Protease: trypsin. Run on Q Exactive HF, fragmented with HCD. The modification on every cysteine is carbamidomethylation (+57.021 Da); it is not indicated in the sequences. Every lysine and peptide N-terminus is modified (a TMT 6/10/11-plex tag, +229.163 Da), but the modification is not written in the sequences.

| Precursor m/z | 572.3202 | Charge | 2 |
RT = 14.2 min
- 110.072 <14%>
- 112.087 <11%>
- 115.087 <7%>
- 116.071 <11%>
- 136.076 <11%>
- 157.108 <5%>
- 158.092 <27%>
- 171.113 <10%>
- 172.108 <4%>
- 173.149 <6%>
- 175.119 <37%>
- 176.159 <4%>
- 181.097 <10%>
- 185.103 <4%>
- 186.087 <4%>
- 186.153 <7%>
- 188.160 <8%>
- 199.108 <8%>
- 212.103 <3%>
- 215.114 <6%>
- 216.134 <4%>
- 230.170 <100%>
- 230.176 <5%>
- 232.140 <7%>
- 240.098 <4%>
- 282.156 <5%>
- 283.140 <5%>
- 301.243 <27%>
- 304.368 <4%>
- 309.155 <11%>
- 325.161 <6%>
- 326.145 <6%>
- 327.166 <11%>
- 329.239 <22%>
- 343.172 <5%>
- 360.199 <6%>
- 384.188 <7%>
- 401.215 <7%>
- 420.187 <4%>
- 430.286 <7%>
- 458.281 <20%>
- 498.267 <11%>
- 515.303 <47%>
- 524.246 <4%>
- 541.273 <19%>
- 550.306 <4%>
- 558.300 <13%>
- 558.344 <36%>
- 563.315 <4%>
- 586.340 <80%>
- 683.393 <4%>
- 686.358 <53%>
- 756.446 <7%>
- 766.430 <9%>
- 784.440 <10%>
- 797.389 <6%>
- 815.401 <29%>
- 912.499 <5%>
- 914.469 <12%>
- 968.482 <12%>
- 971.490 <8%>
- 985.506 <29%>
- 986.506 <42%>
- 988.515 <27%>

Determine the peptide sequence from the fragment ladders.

The precursor at m/z 572.3202 with charge 2+ has a neutral mass of 1142.626 Da.

The y series is read from the C-terminus and starts from water plus a proton (19.018):
y1 175.119: +156.101 = R
y2 232.140: +57.021 = G
y3 360.199: +128.059 = Q
y5 558.300: +198.101 = a mass that would fit P + T
y ion 686.358: +128.058 = a mass that would fit Q, or A + G
y ion 815.401: +129.043 = E
Between the last y ion and the whole peptide (MH+): 328.23 = V with the terminal +229.16

The b series goes from the N-terminus, and its starting value is a proton (1.007):
b1 329.239: +328.232 = V with the terminal +229.16
b2 458.281: +129.042 = E
b3 515.303: +57.022 = G
b4 586.340: +71.037 = A
b5 683.393: +97.053 = P
b6 784.440: +101.047 = T
b7 912.499: +128.059 = Q
From the final b ion to the full peptide (MH+, water subtracted): 213.12 = a mass that would fit G + R, or N + V

The matching peptide is VEGAPTQGR; 1142.625 Da is its calculated mass.

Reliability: 99%
Peak labels:
  112.087 imm(R-NH3)
  157.108 y_1-H2O
  158.092 y_1-NH3
  171.113 int. PT-CO
  175.119 y_1
  181.097 int. PT-H2O
  186.087 int. QG
  199.108 int. PT
  215.114 y_2-NH3
  230.170 intact tag
  232.140 y_2
  301.243 a_1
  309.155 int. PTQ-H2O
  327.166 int. PTQ
  329.239 b_1
  343.172 y_3-NH3
  360.199 y_3
  384.188 int. PTQG
  430.286 a_2
  458.281 b_2
  515.303 b_3
  541.273 y_5-NH3
  558.300 y_5
  558.344 a_4
  563.315 p-H2O++
  586.340 b_4
  683.393 b_5
  686.358 y_7
  756.446 a_6
  766.430 b_6-H2O
  784.440 b_6
  797.389 y_8-H2O
  815.401 y_8
  912.499 b_7